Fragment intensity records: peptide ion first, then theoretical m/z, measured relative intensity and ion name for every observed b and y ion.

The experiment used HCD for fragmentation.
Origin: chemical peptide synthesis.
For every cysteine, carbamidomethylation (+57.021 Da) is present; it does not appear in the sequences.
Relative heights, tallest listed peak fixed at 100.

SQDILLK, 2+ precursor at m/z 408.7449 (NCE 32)
260.197 | 100.00 [y2]
601.392 | 93.99 [y5]
147.113 | 75.00 [y1]
373.281 | 56.01 [y3]
216.098 | 49.00 [b2]
331.125 | 33.01 [b3]
486.365 | 28.00 [y4]
444.209 | 11.00 [b4]
729.451 | 7.00 [y6]
557.293 | 2.00 [b5]

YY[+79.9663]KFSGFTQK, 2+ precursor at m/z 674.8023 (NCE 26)
407.100 | 100.00 [b2]
814.409 | 79.00 [y7]
667.341 | 72.02 [y6]
942.504 | 71.00 [y8]
593.271 | 58.98 [y9^2]
535.195 | 46.00 [b3]
580.309 | 35.01 [y5]
682.264 | 30.00 [b4]
376.219 | 29.00 [y3]
147.113 | 27.00 [y1]
1202.492 | 16.00 [b9]
471.756 | 14.00 [y8^2]
769.296 | 14.00 [b5]
973.386 | 14.00 [b7]
275.171 | 13.00 [y2]
1074.433 | 9.00 [b8]
523.287 | 8.00 [y4]
601.750 | 8.00 [b9^2]
1185.534 | 7.00 [y9]
826.317 | 5.00 [b6]
537.720 | 4.00 [b8^2]

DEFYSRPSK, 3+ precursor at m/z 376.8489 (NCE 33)
574.331 | 100.00 [y5]
737.394 | 48.00 [y6]
369.201 | 37.99 [y6^2]
442.735 | 22.00 [y7^2]
245.077 | 21.00 [b2]
287.669 | 17.00 [y5^2]
331.198 | 16.00 [y3]
147.113 | 13.00 [y1]
487.299 | 9.00 [y4]
234.145 | 6.00 [y2]

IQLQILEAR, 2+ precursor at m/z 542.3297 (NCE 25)
842.509 | 100.00 [y7]
242.150 | 77.98 [b2]
729.425 | 33.01 [y6]
601.367 | 23.00 [y5]
488.283 | 20.00 [y4]
355.234 | 15.00 [b3]
375.199 | 10.00 [y3]
485.788 | 10.00 [y8^2]
246.156 | 8.00 [y2]
483.293 | 7.00 [b4]
596.377 | 5.00 [b5]
970.568 | 5.00 [y8]
421.758 | 4.00 [y7^2]
175.119 | 2.00 [y1]
709.461 | 2.00 [b6]

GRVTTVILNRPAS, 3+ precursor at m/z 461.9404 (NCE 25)
614.362 | 100.00 [b6]
657.368 | 91.02 [y6]
544.284 | 83.01 [y5]
727.446 | 40.99 [b7]
515.294 | 28.00 [b5]
770.452 | 26.00 [y7]
639.886 | 11.00 [b12^2]
329.188 | 10.00 [y6^2]
385.730 | 10.00 [y7^2]
106.050 | 9.00 [y1]
430.241 | 9.00 [y4]
555.841 | 8.00 [b10^2]
274.140 | 5.00 [y3]
307.685 | 5.00 [b6^2]
364.227 | 5.00 [b7^2]
414.246 | 2.00 [b4]
840.530 | 1.00 [b8]

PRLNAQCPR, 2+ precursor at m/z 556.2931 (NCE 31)
858.425 | 100.00 [y7]
680.384 | 41.99 [b6]
254.161 | 40.99 [b2]
745.341 | 37.99 [y6]
840.414 | 30.00 [b7]
175.119 | 24.00 [y1]
272.172 | 24.00 [y2]
631.298 | 18.99 [y5]
507.767 | 17.00 [y8^2]
432.202 | 9.00 [y3]
560.261 | 6.00 [y4]

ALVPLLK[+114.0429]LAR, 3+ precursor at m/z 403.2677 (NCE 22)
462.803 | 100.00 [y7^2]
512.337 | 42.99 [y8^2]
185.128 | 24.00 [b2]
714.462 | 7.00 [y5]
284.197 | 6.00 [b3]
359.240 | 5.00 [y3]
601.378 | 5.00 [y4]
827.546 | 4.00 [y6]
246.156 | 3.00 [y2]
301.193 | 3.00 [y4^2]
357.735 | 3.00 [y5^2]
414.277 | 2.00 [y6^2]
924.599 | 2.00 [y7]
175.119 | 1.00 [y1]

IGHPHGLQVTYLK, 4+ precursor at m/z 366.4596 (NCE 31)
147.113 | 100.00 [y1]
260.197 | 100.00 [y2]
423.260 | 91.99 [y3]
420.727 | 79.00 [b8^2]
524.308 | 68.02 [y4]
300.156 | 54.98 [b6^2]
712.389 | 54.98 [b7]
599.305 | 52.98 [b6]
356.698 | 50.98 [b7^2]
308.172 | 49.00 [b3]
405.224 | 20.00 [b4]
840.448 | 18.01 [b8]
542.283 | 16.00 [b5]
171.113 | 15.00 [b2]
271.645 | 9.00 [b5^2]
623.376 | 8.00 [y5]
262.658 | 4.00 [y4^2]
212.134 | 3.00 [y3^2]
470.262 | 3.00 [b9^2]

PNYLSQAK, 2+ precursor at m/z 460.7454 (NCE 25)
709.388 | 100.00 [y6]
823.431 | 87.99 [y7]
212.103 | 85.99 [b2]
433.241 | 64.99 [y4]
546.325 | 48.00 [y5]
375.166 | 30.00 [b3]
147.113 | 12.00 [y1]
218.150 | 12.00 [y2]
488.250 | 8.00 [b4]
346.208 | 6.00 [y3]
703.341 | 3.00 [b6]
575.282 | 2.00 [b5]
774.378 | 2.00 [b7]
355.198 | 1.00 [y6^2]
412.219 | 1.00 [y7^2]

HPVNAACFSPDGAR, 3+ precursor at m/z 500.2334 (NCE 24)
515.257 | 100.00 [y5]
602.289 | 47.00 [y6]
590.305 | 40.99 [b6]
750.335 | 37.99 [b7]
749.358 | 37.01 [y7]
258.132 | 30.00 [y5^2]
519.267 | 26.00 [b5]
303.178 | 16.00 [y3]
295.656 | 15.00 [b6^2]
909.388 | 14.00 [y8]
301.648 | 13.00 [y6^2]
375.671 | 12.00 [b7^2]
492.721 | 12.00 [b9^2]
897.404 | 11.00 [b8]
418.204 | 7.00 [y4]
455.198 | 7.00 [y8^2]
235.119 | 5.00 [b2]
260.137 | 5.00 [b5^2]
448.230 | 5.00 [b4]
984.436 | 5.00 [b9]
449.205 | 4.00 [b8^2]
175.119 | 2.00 [y1]
375.182 | 1.00 [y7^2]